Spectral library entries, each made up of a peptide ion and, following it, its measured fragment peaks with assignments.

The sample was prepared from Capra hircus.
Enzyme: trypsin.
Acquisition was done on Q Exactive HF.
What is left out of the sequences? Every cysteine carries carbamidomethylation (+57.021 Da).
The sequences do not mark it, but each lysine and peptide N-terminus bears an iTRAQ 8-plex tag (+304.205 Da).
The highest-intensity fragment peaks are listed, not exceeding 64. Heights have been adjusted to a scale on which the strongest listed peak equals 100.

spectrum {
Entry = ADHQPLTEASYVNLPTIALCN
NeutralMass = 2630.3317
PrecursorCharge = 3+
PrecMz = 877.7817
m/z  Abundance  label
110.072  33  imm H
111.545  10
131.117  11
133.042  52  imm C(cam)
133.061  17  y1
136.064  9
136.075  57  imm Y
145.101  16
147.109  27
159.104  15
169.134  12
171.113  11  internal PT-CO
171.345  17
171.362  14
171.450  11
177.806  12
181.097  30  internal PT-H2O
183.150  10
199.108  27  internal PT
201.181  25
203.183  20
219.193  22
221.194  19
227.429  48
274.123  27  internal LC
276.065  12  y2-NH3
293.092  66  y2
294.181  33  internal PLT-H2O
305.208  15
312.193  16  internal PLT
376.246  13  b1
378.701  30  b4++
383.230  22  internal PTIA
451.313  40
469.769  17
483.767  29  b6++
491.272  29  b2
525.288  15  b7-H2O++
534.297  15  b7++
598.815  31  b8++
600.333  14  a3
628.332  34  b3
634.333  35  b9++
645.372  11
666.431  13
668.841  100  b10-H2O++
677.846  32  b10++
702.387  15
728.391  11
745.381  13
745.894  15
750.374  41  b11-H2O++
756.389  79  b4
866.439  18
966.527  13  b6
1127.533  11
1772.445  12
2143.704  13
}
Estimated confidence: 99%